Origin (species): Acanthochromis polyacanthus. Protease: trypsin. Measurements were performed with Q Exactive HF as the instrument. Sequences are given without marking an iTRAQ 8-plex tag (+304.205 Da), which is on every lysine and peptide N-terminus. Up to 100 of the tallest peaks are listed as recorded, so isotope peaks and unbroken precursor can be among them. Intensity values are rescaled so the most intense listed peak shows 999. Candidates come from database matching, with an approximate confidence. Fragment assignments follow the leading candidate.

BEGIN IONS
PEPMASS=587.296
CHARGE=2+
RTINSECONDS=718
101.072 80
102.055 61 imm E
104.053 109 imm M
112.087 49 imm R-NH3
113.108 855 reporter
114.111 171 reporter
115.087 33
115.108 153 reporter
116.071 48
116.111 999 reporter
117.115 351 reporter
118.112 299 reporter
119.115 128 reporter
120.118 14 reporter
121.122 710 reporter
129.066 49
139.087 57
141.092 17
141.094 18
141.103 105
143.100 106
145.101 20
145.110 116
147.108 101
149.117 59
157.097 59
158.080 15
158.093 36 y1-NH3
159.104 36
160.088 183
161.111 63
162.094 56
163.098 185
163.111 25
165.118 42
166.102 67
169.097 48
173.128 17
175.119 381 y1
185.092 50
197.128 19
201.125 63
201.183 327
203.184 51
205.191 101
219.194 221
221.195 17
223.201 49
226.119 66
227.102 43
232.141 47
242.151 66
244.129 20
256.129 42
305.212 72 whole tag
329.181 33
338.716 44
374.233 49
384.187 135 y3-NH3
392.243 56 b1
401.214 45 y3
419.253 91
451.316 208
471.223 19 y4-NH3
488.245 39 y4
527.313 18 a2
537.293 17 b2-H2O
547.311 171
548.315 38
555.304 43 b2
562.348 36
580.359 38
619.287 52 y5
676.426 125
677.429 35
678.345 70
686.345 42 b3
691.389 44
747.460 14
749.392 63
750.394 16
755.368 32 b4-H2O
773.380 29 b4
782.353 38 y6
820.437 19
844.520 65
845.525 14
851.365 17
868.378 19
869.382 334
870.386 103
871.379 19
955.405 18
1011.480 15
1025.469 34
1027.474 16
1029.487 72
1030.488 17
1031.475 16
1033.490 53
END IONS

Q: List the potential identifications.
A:
1. SYMSPER (confidence 0.99)

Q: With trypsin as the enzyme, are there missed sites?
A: None were missed.

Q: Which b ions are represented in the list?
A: b1, b2, b3 and b4.

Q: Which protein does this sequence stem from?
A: Dual specificity mitogen-activated protein kinase kinase 2 (A0A3Q1EH06), residues 231 to 237; it is shared, with other genes numbering 3.

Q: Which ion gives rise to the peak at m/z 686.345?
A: The identity of the m/z 686.345 peak is b3: the first 3 residues (SYM), charge 1+.